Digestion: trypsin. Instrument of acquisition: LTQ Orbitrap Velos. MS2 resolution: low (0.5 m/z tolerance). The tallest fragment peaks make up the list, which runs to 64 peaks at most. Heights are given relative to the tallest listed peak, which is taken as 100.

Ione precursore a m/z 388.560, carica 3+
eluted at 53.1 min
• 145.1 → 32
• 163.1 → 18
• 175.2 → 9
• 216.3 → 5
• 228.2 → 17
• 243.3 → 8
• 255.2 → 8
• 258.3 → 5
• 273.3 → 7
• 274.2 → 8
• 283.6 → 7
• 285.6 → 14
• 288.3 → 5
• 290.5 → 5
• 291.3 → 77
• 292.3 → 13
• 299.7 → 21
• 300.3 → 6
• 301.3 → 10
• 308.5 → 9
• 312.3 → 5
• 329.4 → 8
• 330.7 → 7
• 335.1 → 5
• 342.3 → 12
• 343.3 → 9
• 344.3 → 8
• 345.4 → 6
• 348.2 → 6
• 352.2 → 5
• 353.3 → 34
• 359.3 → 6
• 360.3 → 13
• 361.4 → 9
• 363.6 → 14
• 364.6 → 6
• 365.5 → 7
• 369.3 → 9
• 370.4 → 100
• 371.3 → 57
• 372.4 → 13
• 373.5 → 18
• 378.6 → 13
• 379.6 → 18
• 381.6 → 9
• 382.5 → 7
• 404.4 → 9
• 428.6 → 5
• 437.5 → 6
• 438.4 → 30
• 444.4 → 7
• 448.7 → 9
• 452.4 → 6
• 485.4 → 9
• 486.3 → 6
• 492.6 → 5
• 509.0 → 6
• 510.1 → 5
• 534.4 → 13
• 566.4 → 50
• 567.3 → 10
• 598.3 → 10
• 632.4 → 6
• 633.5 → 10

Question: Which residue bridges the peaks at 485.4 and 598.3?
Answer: Peak-to-peak difference 112.9; matches leucine or isoleucine (L/I), residue mass 113.1.

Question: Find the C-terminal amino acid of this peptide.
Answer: The residue is lysine (K).

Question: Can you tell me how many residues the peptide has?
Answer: A total of 7 residues.

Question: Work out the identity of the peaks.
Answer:
* 291.3 = y1
* 438.4 = y2
* 566.4 = y3
* 485.4 = b3
* 598.3 = b4
* 299.7 = b4 2+
* 273.3 = y1-H2O
* 370.4 = b2-H2O
* 360.3 = a2
* 567.3 = y3 isotope

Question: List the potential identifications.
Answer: [iTRAQ4plex]-ENPLQFK[iTRAQ4plex]
Reliability: probable, 90%

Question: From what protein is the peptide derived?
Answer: Ezrin (EZR, P15311), residues 73 to 79 (shared; other genes: 1).

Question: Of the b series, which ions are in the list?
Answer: b3 and b4.

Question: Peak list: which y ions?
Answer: y1, y2 and y3.